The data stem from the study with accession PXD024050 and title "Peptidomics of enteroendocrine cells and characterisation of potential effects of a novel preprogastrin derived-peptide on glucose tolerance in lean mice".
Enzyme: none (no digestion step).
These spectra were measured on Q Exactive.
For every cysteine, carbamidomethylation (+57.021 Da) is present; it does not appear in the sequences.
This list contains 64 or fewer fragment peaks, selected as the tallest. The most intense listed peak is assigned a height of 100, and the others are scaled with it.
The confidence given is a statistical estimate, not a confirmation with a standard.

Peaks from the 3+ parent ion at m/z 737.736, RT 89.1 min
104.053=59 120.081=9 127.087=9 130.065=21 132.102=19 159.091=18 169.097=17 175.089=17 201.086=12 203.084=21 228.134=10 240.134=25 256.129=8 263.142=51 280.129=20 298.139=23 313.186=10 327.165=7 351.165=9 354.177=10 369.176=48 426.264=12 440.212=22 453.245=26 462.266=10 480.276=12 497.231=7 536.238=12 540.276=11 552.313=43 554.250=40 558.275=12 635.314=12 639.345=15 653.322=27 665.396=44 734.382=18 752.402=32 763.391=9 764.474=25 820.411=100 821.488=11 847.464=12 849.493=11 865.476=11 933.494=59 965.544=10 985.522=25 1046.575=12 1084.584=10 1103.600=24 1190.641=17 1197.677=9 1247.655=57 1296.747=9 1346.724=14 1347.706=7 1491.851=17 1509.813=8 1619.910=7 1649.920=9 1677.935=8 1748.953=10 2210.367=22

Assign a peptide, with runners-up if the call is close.
[+42.0106]-ASPAAGGVVIVGSGLIGRSWAML
ID confidence: very strong

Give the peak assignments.
104.053: M immonium
132.102: y1
159.091: W immonium
169.097: internal-PA
175.089: internal-AM-CO
201.086: b2
203.084: internal-AM
240.134: internal-PAA
256.129: internal-SPA
263.142: y2
280.129: b3-H2O
298.139: b3
313.186: internal-GGVV
327.165: internal-SPAA
351.165: b4-H2O
354.177: internal-PAAGG
369.176: b4
440.212: b5
453.245: internal-PAAGGV
497.231: b6
536.238: b7-H2O
554.250: b7
635.314: b8-H2O
653.322: b8
734.382: b9-H2O
763.391: y6
820.411: y7
847.464: b10-H2O
865.476: b10
933.494: y8
1046.575: y9
1103.600: y10
1190.641: y11
1247.655: y12
1346.724: y13

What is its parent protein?
Lambda-crystallin homolog (Cryl1, Q99KP3), residues 2 to 24.